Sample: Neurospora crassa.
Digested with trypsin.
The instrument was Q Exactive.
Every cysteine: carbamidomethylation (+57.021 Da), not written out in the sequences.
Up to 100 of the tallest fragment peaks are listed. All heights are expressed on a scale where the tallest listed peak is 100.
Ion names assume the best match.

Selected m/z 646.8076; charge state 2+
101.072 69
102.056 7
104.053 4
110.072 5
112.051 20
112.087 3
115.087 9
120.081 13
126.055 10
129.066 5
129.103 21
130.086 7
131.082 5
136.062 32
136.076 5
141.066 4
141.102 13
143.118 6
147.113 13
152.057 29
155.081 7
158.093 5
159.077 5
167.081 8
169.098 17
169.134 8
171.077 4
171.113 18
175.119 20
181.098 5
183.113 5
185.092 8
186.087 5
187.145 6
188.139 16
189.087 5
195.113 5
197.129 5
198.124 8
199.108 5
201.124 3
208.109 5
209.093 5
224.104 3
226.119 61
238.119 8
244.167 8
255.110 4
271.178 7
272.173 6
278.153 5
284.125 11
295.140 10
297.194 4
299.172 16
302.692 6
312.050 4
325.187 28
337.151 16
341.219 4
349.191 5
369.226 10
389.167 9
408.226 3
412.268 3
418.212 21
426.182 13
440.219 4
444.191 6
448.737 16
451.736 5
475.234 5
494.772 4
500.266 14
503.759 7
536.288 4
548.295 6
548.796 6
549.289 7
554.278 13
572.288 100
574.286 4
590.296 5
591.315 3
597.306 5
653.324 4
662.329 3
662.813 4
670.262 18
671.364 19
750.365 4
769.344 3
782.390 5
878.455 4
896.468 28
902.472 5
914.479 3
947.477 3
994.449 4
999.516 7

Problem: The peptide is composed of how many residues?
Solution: It has 12 residues.

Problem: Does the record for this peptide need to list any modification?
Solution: Yes, modified as follows: phosphorylation on S9.

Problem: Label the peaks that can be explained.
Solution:
- immonium Q, 101.072
- immonium M, 104.053
- y1-H2O, 129.103
- y1-NH3, 130.086
- a2, 143.118
- y1, 147.113
- b2, 171.113
- a3, 271.178
- y2, 278.153
- b3, 299.172
- internal PQV, 325.187
- y3, 349.191
- y4-H3PO4, 418.212
- y9-H3PO4^2, 448.737
- y5-H3PO4, 475.234
- y6-H3PO4, 572.288
- y6, 670.262
- y9-H3PO4, 896.468
- y9, 994.449

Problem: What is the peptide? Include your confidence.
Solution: IGQPQVPGS(ph)AMK
Posterior probability: 0.99